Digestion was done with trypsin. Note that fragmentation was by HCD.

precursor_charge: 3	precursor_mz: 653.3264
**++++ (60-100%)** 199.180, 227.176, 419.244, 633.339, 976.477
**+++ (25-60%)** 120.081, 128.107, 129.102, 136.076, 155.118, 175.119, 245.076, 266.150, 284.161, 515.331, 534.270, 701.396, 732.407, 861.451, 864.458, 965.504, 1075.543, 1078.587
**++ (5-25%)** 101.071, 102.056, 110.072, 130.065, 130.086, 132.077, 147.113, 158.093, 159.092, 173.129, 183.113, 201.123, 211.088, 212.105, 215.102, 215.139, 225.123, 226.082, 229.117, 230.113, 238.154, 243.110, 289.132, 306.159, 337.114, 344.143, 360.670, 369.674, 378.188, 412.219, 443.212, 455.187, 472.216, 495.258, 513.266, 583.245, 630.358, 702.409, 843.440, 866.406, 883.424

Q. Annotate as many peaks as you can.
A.
m/z 175.12: y1
m/z 306.16: y2
m/z 419.24: y3
m/z 534.27: y4
m/z 633.34: y5
m/z 732.41: y6
m/z 861.45: y7
m/z 976.48: y8
m/z 1075.54: y9
m/z 284.16: b2
m/z 412.22: b3
m/z 513.27: b4
m/z 883.42: b7
m/z 158.09: y1-NH3
m/z 289.13: y2-NH3
m/z 843.44: y7-H2O
m/z 266.15: b2-H2O
m/z 495.26: b4-H2O
m/z 866.41: b7-NH3
m/z 128.11: a1
m/z 201.12: internal-EV-CO
m/z 212.11: internal-QT-H2O
m/z 215.10: internal-VD
m/z 229.12: internal-EV
m/z 230.11: internal-QT
m/z 243.11: internal-QN
m/z 245.08: internal-DE
m/z 344.14: internal-VDE
m/z 443.21: internal-VDEV
m/z 472.22: internal-QTQN
m/z 101.07: Q immonium
m/z 102.06: E immonium

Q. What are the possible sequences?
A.
#1 (ac)-LQQTQNQVDEVVDIMR [very high]

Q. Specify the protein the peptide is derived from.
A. Vesicle-associated membrane protein 3 (VAMP3, Q15836), residues 15 to 30.

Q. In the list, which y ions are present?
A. y1, y2, y3, y4, y5, y6, y7, y8 and y9.